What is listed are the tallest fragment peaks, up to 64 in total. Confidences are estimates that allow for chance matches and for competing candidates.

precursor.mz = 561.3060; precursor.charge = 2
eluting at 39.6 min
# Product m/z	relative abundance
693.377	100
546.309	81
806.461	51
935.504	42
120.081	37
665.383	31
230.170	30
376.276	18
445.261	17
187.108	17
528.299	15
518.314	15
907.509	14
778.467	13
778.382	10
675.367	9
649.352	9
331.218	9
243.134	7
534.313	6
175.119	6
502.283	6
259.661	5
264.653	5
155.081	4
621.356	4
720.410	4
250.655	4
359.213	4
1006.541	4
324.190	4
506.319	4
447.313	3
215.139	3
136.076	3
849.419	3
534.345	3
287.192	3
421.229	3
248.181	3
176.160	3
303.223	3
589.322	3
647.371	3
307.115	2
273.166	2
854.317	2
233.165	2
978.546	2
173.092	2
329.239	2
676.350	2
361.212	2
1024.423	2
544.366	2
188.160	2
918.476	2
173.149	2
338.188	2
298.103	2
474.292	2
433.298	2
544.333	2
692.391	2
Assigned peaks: immonium F 120.081; y2 187.108; LE-CO internal 215.139; cleaved tag 230.170; LE internal 243.134; a1 303.223; b1 331.218; b2 445.261; a3 518.314; b3-H2O 528.299; b3 546.309; a4 665.383; b4-H2O 675.367; b4-NH3 676.350; b4 693.377; a5 778.467; b5 806.461; a6 907.509; b6-NH3 918.476; b6 935.504; a7 978.546; b7 1006.541
Peptide matches:
1. [+229.1629]-TNTFLEAP	very high
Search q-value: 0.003

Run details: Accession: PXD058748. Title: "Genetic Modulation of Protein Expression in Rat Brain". The sample analysed here came from Rattus norvegicus. Recorded for this sample: material: whole brain. Protease used: trypsin. Tandem mass spectra were obtained on Orbitrap Fusion by means of HCD fragmentation.